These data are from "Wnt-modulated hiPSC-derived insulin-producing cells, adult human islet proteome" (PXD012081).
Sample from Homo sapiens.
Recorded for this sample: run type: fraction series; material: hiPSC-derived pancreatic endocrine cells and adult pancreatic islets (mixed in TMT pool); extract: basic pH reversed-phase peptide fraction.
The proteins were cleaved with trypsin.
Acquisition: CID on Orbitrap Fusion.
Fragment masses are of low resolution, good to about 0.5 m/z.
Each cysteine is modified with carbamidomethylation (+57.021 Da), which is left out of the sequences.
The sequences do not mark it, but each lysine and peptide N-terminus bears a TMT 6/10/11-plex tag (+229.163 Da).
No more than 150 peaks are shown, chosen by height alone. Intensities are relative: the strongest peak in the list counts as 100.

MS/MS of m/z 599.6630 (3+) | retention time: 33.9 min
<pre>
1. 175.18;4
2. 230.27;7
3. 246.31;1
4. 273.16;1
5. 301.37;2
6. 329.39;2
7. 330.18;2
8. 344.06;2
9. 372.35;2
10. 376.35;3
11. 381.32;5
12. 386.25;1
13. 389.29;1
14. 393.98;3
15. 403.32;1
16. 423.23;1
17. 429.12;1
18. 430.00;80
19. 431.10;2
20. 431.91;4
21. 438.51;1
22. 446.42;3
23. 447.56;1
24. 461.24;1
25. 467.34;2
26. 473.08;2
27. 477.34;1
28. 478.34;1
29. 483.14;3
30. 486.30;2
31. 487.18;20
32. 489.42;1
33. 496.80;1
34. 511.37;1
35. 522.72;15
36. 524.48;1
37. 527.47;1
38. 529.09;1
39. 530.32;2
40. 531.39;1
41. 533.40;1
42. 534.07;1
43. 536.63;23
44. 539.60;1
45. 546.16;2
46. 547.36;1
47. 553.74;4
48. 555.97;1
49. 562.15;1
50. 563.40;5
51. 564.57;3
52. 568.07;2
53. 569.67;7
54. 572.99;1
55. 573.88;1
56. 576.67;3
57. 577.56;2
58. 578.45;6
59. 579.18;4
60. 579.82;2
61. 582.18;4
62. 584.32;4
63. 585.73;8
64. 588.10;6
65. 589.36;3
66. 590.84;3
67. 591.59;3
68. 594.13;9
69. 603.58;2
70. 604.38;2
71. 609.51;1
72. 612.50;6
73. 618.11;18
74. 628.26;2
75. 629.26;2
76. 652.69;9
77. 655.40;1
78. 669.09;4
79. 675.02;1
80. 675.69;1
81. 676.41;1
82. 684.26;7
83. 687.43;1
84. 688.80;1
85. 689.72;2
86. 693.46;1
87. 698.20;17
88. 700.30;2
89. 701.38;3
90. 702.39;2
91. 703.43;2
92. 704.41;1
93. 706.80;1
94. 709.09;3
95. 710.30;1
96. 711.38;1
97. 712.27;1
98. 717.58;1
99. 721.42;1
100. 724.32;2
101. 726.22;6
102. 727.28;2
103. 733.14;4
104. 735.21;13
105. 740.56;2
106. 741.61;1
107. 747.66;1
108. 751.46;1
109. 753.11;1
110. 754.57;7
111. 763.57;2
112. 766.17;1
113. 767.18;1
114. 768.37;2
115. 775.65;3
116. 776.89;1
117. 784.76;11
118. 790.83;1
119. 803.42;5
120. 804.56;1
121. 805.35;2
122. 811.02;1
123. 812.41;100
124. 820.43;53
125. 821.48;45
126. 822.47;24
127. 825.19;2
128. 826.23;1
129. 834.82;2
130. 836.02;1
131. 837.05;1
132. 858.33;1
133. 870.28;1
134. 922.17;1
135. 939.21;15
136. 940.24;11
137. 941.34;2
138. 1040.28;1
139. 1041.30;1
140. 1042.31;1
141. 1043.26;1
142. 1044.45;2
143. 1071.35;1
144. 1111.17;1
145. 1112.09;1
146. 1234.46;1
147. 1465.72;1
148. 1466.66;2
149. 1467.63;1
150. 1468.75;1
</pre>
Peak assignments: 175.18 is y1; 563.40 is y4; 939.21 is y7; 735.21 is y10(2+); 329.39 is b1; 430.00 is b4(2+); 487.18 is b5(2+); 536.63 is b6(2+); 618.11 is b7(2+); 698.20 is b8(2+); 754.57 is b9(2+); 812.41 is b10(2+); 940.24 is y7 isotope
Interpretation: VKGN[+0.9840]NVYCLDR [95%]
Modified residues: deamidation on N4 | Monoisotopic mass: 1795.9656 Da | Error: +0.8 ppm | Backbone bonds with an ion: 8 of 10 | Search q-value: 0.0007 | Protein: Coatomer subunit alpha (COPA, P53621) | Residues: 573-583 | Observed mass: 1795.967 Da | Order taken from the database: K2-N4